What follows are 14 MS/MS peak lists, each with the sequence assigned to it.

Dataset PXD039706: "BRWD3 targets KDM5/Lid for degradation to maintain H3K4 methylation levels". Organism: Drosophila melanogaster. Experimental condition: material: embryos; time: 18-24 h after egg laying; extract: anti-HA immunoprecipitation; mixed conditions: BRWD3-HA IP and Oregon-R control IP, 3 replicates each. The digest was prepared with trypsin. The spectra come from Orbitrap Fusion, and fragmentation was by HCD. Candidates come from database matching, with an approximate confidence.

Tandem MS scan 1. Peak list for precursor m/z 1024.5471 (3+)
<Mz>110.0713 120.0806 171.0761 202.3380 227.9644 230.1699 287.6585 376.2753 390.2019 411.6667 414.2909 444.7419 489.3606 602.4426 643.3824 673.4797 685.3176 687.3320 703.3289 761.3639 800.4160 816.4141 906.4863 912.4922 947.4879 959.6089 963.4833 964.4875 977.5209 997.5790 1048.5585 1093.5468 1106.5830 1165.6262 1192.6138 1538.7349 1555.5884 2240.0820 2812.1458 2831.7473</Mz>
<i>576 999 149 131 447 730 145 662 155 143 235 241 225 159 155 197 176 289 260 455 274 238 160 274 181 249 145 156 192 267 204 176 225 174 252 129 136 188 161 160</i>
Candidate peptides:
- [TMT6plex]-LYNNTAAAGSPTC[Carbamidomethyl]FNTSLGTQALLK[TMT6plex] 90%
Protein match: Jabba, isoform E (Jabba, B7YZK4); Position in protein: 341-365; Observed mass: 3070.619 Da
Fragment assignments: 120.0806: imm(F); 230.1699: intact tag; 376.2753: y1; 1192.6138: b10; 959.6089: y7; 489.3606: y2; 1048.5585: b8; 673.4797: y4; 977.5209: b7; 906.4863: b6; 602.4426: y3

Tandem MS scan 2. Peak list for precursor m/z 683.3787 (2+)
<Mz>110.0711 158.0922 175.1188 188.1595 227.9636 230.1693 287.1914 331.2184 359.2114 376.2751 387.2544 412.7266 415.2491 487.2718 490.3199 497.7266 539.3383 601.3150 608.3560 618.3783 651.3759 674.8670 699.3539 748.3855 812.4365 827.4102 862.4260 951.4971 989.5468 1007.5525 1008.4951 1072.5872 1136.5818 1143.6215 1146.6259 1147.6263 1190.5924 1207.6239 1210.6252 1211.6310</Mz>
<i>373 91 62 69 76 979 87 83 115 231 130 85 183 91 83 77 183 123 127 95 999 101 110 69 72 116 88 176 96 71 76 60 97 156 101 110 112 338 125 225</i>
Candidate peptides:
- [TMT6plex]-EQNFNQK[TMT6plex] 99%
Protein match: Vinculin (Vinc, O46037); Position in protein: 508-514; Observed mass: 1364.743 Da
Fragment assignments: 230.1693: intact tag; 376.2751: y1; 601.3150: b3; 359.2114: b1; 674.8670: parent-NH3^2; 618.3783: y3; 487.2718: b2; 862.4260: b5; 331.2184: a1; 1007.5525: y6; 748.3855: b4

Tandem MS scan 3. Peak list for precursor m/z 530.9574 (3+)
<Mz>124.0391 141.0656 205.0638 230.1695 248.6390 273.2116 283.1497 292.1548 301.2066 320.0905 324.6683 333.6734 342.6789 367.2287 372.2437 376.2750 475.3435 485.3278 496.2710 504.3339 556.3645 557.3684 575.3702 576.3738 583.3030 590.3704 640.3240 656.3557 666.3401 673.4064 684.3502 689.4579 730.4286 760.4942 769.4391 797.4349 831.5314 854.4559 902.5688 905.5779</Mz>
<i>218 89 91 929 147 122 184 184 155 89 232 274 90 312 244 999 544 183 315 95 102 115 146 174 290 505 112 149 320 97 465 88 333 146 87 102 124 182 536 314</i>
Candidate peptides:
- [TMT6plex]-HESTLGM[Oxidation]DVK[TMT6plex] 99%
Observed mass: 1589.850 Da
Fragment assignments: 376.2750: y1; 230.1695: intact tag; 475.3435: y2; 590.3704: y3; 684.3502: b4; 730.4286: y5-CH4SO; 666.3401: b4-H2O; 496.2710: b2; 367.2287: b1; 583.3030: b3; 333.6734: b4-H2O^2; 283.1497: b3-H2O^2; 292.1548: b3^2; 854.4559: b6; 656.3557: a4; 248.6390: b2^2; 797.4349: b5; 673.4064: y4-CH4SO; 205.0638: internal-GM[Oxidation]; 342.6789: b4^2; 320.0905: internal-GM[Oxidation]D; 769.4391: a5

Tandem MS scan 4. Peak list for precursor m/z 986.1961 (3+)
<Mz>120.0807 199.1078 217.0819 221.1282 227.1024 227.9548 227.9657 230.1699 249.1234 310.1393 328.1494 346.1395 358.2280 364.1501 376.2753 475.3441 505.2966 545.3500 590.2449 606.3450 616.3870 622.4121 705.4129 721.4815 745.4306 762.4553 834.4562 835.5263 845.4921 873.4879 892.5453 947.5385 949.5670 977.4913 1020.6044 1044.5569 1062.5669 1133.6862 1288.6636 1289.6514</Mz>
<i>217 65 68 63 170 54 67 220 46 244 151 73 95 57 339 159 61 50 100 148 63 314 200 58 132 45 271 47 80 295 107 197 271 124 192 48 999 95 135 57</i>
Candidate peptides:
- [TMT6plex]-QFTVELDPETFDTAIAGGNVFVK[TMT6plex] 99%
Protein match: Thioredoxin domain-containing protein 5 homolog (prtp, Q9VYV3); Position in protein: 37-59; Observed mass: 2955.566 Da
Fragment assignments: 1062.5669: b7; 376.2753: y1; 622.4121: y3; 834.4562: b5; 949.5670: y7; 310.1393: internal-PET-H2O; 230.1699: intact tag; 120.0807: imm(F); 705.4129: b4; 947.5385: b6; 1020.6044: y8; 227.1024: internal-PE; 475.3441: y2; 328.1494: internal-PET; 606.3450: b3; 1288.6636: b9; 892.5453: y6; 590.2449: internal-PETFD; 1133.6862: y9; 358.2280: b1; 346.1395: internal-TFD-H2O; 217.0819: internal-DT; 199.1078: internal-PE-CO; 221.1282: internal-FT-CO; 505.2966: b2; 721.4815: y4; 364.1501: internal-TFD; 1044.5569: b7-H2O; 835.5263: y5; 249.1234: internal-FT

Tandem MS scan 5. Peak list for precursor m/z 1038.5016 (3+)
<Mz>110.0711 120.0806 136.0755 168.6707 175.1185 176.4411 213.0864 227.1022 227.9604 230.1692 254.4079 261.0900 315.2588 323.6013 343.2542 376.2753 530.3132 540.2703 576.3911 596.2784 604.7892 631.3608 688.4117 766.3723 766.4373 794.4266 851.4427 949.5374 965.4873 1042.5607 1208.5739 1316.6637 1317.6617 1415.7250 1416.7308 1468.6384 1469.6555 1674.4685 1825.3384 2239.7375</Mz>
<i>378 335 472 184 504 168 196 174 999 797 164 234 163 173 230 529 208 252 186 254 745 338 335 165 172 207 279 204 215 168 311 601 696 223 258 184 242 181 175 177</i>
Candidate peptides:
- [TMT6plex]-ATQTYGNNEMEMVVPEFHELFIER 90%
Observed mass: 3112.483 Da
Fragment assignments: 230.1692: intact tag; 1317.6617: y10+i; 1316.6637: y10; 175.1185: y1; 136.0755: imm(Y); 110.0711: imm(H); 631.3608: b4; 120.0806: imm(F); 1208.5739: b9; 851.4427: b6; 1416.7308: y11+i; 1415.7250: y11; 965.4873: b7; 530.3132: b3; 794.4266: b5

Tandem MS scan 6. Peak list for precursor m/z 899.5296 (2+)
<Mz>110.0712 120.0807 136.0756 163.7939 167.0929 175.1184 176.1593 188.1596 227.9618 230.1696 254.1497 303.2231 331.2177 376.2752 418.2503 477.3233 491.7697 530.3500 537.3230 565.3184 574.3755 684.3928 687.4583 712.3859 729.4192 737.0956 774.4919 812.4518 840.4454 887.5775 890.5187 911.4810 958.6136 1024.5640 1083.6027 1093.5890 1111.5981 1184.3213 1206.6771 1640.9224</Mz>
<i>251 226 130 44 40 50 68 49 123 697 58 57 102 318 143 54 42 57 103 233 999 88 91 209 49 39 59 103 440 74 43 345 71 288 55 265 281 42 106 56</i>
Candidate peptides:
- [TMT6plex]-TSFFQALSIPTK[TMT6plex] 99%
Protein match: Large ribosomal subunit protein uL10 (RpLP0, P19889); Position in protein: 135-146; Observed mass: 1797.045 Da
Fragment assignments: 574.3755: y3; 230.1696: intact tag; 840.4454: b5; 911.4810: b6; 376.2752: y1; 1024.5640: b7; 1111.5981: b8; 1093.5890: b8-H2O; 565.3184: b3; 120.0807: imm(F); 712.3859: b4; 418.2503: b2; 1206.6771: b9-H2O; 537.3230: a3; 812.4518: a5; 331.2177: b1; 687.4583: y4; 684.3928: a4; 887.5775: y6; 958.6136: y7; 774.4919: y5; 303.2231: a1; 1083.6027: a8; 477.3233: y2; 890.5187: parent-H2O^2

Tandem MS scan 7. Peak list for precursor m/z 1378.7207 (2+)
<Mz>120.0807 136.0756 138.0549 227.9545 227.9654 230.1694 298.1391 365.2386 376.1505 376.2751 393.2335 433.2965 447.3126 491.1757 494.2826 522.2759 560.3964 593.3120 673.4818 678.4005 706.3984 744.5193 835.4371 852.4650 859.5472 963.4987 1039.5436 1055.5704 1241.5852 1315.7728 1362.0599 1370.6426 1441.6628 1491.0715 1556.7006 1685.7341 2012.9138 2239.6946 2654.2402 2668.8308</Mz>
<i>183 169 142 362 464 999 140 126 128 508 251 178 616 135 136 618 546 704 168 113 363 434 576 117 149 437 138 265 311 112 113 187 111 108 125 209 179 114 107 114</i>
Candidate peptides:
- [TMT6plex]-YEALEQYDEADEVLDAIIAK[TMT6plex] 99%
Observed mass: 2755.427 Da
Fragment assignments: 230.1694: intact tag; 593.3120: b3; 522.2759: b2; 447.3126: y2; 835.4371: b5; 560.3964: y3; 376.2751: y1; 963.4987: b6; 744.5193: y5; 706.3984: b4; 1241.5852: b8; 393.2335: b1; 1685.7341: b12; 1370.6426: b9; 2012.9138: b15; 136.0756: imm(Y); 673.4818: y4; 859.5472: y6; 494.2826: a2; 365.2386: a1; 1556.7006: b11; 678.4005: a4; 1315.7728: y10; 1441.6628: b10

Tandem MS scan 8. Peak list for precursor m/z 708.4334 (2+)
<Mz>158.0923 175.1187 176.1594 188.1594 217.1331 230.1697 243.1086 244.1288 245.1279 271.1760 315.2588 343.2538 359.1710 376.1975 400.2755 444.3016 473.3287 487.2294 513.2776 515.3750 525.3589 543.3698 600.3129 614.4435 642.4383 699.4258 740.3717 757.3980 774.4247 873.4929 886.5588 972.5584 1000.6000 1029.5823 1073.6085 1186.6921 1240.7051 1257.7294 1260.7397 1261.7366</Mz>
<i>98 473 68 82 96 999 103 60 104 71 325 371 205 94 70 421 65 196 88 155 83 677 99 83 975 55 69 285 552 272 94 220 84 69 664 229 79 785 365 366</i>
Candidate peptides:
- [TMT6plex]-LTVVPFNQLR 99%
Protein match: Ribosomal L1 domain-containing protein CG13096 (CG13096, Q9VLK2); Position in protein: 370-379; Observed mass: 1414.852 Da
Fragment assignments: 230.1697: intact tag; 642.4383: b4; 543.3698: b3; 1073.6085: y9; 774.4247: y6; 175.1187: y1; 444.3016: b2; 343.2538: b1; 315.2588: a1; 757.3980: y6-NH3; 873.4929: y7; 972.5584: y8; 359.1710: internal-PFN; 487.2294: internal-PFNQ; 515.3750: a3; 245.1279: internal-PF; 243.1086: internal-NQ; 600.3129: internal-PFNQL; 158.0923: y1-NH3; 217.1331: internal-PF-CO; 886.5588: b6; 513.2776: y4-NH3; 1000.6000: b7; 525.3589: b3-H2O; 614.4435: a4; 271.1760: y2-NH3; 699.4258: parent-H2O^2

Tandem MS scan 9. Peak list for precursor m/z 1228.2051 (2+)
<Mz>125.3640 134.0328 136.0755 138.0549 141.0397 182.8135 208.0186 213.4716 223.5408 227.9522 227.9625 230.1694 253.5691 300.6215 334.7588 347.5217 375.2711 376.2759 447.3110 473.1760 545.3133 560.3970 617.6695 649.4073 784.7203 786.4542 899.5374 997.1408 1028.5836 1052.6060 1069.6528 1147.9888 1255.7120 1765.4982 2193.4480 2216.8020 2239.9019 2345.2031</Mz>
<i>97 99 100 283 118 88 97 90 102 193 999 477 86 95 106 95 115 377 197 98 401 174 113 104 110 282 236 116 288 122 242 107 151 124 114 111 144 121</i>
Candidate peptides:
- [TMT6plex]-TVDALGLELNMPGNQLLAK[TMT6plex] 99%
Protein match: RNA cytidine acetyltransferase (l(1)G0020, Q9W3C1); Position in protein: 847-865; Observed mass: 2454.396 Da
Fragment assignments: 230.1694: intact tag; 545.3133: b3; 376.2759: y1; 1028.5836: b8; 786.4542: b6; 1069.6528: y8; 899.5374: b7; 447.3110: y2; 560.3970: y3; 1255.7120: b10

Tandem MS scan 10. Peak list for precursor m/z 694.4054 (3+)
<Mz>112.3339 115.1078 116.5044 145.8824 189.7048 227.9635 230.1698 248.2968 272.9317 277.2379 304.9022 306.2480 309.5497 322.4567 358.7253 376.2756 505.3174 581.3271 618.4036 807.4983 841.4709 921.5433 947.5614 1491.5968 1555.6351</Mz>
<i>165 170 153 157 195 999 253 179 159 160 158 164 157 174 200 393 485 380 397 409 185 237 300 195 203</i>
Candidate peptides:
- [TMT6plex]-FGFLLNNVSEIIEK[TMT6plex] 99%
Protein match: Aspartyl-tRNA synthetase, mitochondrial, isoform D (AspRS-m, M9PDL2); Position in protein: 749-762; Observed mass: 2080.194 Da
Fragment assignments: 505.3174: y2; 807.4983: b5; 618.4036: y3; 376.2756: y1; 581.3271: b3; 947.5614: y6; 230.1698: intact tag; 921.5433: b6

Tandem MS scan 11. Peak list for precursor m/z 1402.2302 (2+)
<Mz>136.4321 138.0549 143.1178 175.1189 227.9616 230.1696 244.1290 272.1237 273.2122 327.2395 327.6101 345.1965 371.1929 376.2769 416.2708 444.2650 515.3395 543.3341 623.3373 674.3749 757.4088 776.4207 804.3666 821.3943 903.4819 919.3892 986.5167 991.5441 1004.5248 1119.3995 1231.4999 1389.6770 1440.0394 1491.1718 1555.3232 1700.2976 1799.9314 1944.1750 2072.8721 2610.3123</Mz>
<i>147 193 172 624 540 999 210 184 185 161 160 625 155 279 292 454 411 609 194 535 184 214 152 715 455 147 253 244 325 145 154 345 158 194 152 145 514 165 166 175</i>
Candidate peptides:
- [TMT6plex]-DVVMTQTPLSLPVSLGDQASISC[Carbamidomethyl]R 90%
Observed mass: 2802.446 Da
Fragment assignments: 230.1696: intact tag; 821.3943: y7; 345.1965: b1; 175.1189: y1; 543.3341: b3; 674.3749: b4; 1799.9314: y17; 903.4819: b6; 444.2650: b2; 515.3395: a3; 1389.6770: y13; 1004.5248: b7; 416.2708: a2; 986.5167: b7-H2O; 757.4088: b5-H2O; 804.3666: y7-NH3; 919.3892: y8-NH3

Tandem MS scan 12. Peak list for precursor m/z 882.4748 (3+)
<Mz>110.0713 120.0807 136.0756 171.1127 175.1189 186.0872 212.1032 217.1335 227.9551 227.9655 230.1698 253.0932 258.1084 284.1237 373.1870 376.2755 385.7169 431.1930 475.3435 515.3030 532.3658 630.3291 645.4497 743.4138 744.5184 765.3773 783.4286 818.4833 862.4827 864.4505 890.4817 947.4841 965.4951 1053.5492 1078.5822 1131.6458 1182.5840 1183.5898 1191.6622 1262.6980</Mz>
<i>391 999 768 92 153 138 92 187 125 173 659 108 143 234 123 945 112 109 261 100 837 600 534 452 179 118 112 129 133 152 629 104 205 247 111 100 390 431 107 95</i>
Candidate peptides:
- [TMT6plex]-FEC[Carbamidomethyl]VVTLLAHDAEIDVLDK[TMT6plex] 90%
Observed mass: 2644.403 Da
Fragment assignments: 120.0807: imm(F); 376.2755: y1; 230.1698: intact tag; 110.0713: imm(H); 965.4951: b6; 864.4505: b5; 818.4833: y5; 765.3773: b4; 1078.5822: b7; 1191.6622: b8; 947.4841: b6-H2O; 1131.6458: y8; 1262.6980: b9

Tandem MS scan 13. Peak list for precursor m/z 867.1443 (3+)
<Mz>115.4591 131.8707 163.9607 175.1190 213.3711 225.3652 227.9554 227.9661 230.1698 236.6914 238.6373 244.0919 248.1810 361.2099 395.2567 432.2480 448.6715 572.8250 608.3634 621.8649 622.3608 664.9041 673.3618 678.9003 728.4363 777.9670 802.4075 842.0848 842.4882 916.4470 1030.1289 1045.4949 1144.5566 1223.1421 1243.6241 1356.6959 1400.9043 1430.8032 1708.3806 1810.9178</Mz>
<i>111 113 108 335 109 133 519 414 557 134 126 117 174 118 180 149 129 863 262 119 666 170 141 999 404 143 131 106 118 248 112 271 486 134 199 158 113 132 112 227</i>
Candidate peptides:
- [TMT6plex]-MAK[TMT6plex]PEEVLVVENENGEVVR 99%
Protein match: Exportin-1 (emb, Q9TVM2); Position in protein: 416-434; Observed mass: 2598.411 Da
Fragment assignments: 678.9003: b8^2; 572.8250: b6^2; 622.3608: b7^2; 230.1698: intact tag; 1144.5566: y10; 728.4363: b9^2; 175.1190: y1; 1045.4949: y9; 916.4470: y8; 1810.9178: y16; 1243.6241: y11; 395.2567: b3^2; 1356.6959: y12; 432.2480: b2; 777.9670: b10^2; 673.3618: y6; 802.4075: y7; 361.2099: b1; 842.4882: b11^2; 244.0919: internal-EN

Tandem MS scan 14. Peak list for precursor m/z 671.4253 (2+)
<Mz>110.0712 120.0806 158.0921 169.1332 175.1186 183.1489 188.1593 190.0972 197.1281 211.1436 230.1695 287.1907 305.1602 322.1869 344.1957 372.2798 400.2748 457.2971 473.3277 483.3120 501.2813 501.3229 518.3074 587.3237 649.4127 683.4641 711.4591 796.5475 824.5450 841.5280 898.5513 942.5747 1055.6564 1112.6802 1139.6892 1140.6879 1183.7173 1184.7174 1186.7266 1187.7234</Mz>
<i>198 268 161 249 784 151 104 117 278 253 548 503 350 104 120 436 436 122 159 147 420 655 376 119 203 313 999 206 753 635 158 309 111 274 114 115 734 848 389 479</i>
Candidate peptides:
- [TMT6plex]-GITPLLPVFR 99%
Protein match: Lethal (3) 80Fj, isoform A (l(3)80Fj, Q7PLL6); Position in protein: 2219-2228; Observed mass: 1340.836 Da
Fragment assignments: 711.4591: b5; 175.1186: y1; 824.5450: b6; 501.3229: b3; 841.5280: y7; 230.1695: intact tag; 287.1907: b1; 372.2798: a2; 400.2748: b2; 501.2813: y4-NH3; 518.3074: y4; 305.1602: y2-NH3; 683.4641: a5; 942.5747: y8; 197.1281: internal-PV; 120.0806: imm(F); 211.1436: internal-PL; 169.1332: internal-PV-CO; 796.5475: a6; 158.0921: y1-NH3; 473.3277: a3; 183.1489: internal-PL-CO; 483.3120: b3-H2O; 344.1957: internal-PVF; 1055.6564: y9; 322.1869: y2